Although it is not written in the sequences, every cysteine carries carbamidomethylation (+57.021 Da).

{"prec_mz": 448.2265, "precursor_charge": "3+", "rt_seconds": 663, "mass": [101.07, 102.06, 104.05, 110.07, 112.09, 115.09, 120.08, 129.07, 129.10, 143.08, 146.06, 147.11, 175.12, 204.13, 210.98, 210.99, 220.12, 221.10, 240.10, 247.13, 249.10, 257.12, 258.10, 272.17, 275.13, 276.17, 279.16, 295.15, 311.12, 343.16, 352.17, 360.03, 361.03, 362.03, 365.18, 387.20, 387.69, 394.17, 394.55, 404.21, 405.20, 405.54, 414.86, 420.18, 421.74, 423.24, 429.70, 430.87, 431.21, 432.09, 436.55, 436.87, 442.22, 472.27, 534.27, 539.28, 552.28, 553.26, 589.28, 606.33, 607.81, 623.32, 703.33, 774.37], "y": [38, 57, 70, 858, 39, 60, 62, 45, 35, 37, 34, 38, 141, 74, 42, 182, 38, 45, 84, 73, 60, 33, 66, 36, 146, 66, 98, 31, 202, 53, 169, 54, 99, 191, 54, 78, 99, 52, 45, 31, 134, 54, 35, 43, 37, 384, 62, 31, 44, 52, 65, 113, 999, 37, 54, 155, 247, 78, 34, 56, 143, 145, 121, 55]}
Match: QHRPSNAEFTR [99%]
PTMs: none
Chemical formula: C56H87N21O18
Calculated monoisotopic mass: 1341.6538 Da
Intensity explained: 61%
Bonds covered: 7 of 10
From protein: Protein SLX4IP (SLX4IP, Q5VYV7)
Protein positions: 62-72
Taxon: Homo sapiens
Precursor neutral mass: 1341.658 Da
Order not fixed by the main ion series: R3-N6
Peak annotations: y1+ = 175.12 | y2+ = 276.17 | y3+ = 423.24 | y4+ = 552.28 | y5+ = 623.32 | y9++ = 539.28 | y10++ = 607.81 | y10+++ = 405.54 | y4-H2O+ = 534.27 | b2-NH3+ = 249.10 | b3-H2O+ = 404.21 | b3-NH3+ = 405.20 | b5-NH3+ = 589.28 | b5-NH3++ = 295.15 | b6-NH3+ = 703.33 | b6-NH3++ = 352.17 | b7-NH3+ = 774.37 | b7-NH3++ = 387.69 | a1+ = 101.07 | prec-H2O+++ = 442.22 | Imm-E = 102.06 | Imm-H = 110.07 | Imm-R-NH3 = 112.09 | Imm-F = 120.08

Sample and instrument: Source species: Homo sapiens. Digestion was done with trypsin. Frag. method: HCD.